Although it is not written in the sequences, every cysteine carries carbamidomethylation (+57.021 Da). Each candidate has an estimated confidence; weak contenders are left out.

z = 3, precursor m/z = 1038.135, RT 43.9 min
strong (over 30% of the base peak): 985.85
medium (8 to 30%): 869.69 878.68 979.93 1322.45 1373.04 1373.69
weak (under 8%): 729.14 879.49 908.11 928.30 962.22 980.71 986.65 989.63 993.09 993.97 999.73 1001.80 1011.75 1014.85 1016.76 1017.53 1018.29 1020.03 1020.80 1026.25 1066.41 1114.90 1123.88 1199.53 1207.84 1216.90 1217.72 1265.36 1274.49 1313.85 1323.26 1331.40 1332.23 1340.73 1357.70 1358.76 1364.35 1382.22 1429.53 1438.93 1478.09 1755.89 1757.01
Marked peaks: nothing assigned
Likeliest peptide: none found
Precursor neutral mass: 3111.383 Da

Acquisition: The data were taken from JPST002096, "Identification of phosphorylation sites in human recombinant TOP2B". The sample material stems from Homo sapiens. Proteins were cut into peptides with trypsin. For these spectra the fragmentation method was CID. Fragments were measured at unit resolution, so match them within 0.5 m/z.